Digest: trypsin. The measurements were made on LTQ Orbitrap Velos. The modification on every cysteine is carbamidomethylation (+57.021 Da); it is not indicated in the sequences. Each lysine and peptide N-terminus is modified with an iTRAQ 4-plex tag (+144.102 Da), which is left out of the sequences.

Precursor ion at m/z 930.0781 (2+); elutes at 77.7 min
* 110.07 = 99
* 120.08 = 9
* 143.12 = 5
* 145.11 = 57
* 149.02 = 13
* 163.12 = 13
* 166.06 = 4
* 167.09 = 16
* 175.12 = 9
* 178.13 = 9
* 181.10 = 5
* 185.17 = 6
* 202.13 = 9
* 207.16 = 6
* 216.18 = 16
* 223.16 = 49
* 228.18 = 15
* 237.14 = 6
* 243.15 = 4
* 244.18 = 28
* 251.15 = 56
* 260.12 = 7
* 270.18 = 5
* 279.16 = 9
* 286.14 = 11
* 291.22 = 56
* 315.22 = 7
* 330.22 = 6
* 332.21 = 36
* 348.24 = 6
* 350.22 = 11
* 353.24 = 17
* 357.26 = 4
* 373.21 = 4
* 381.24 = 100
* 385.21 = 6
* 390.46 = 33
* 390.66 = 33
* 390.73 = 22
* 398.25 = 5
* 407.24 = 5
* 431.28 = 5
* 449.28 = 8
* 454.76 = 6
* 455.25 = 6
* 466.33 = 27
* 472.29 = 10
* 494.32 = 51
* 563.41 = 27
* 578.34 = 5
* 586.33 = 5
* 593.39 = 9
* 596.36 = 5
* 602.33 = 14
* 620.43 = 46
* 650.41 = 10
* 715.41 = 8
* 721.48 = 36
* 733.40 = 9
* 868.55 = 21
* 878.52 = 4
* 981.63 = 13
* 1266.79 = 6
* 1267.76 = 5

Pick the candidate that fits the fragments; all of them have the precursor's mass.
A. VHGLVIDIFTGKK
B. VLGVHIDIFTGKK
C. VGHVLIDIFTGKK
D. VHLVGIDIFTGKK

D fits best. Looking at matched b and y ions, we get 10 for A, 10 for B, 9 for C and 12 for D.

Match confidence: very high
Fragment assignments: immonium H (110.07); immonium F (120.08); whole tag (145.11); a1 (216.18); internal HL-28 (223.16); b1 (244.18); internal HL (251.15); internal LVG (270.18); internal GID (286.14); y1 (291.22); internal GK (330.22); internal HLV (350.22); a2 (353.24); b2 (381.24); internal VGID (385.21); internal HLVG (407.24); internal TGK (431.28); a3 (466.33); b3 (494.32); y2 (563.41); internal FTGK (578.34); b4 (593.39); y3 (620.43); b5 (650.41); y4 (721.48); y5 (868.55); b7 (878.52); y6 (981.63)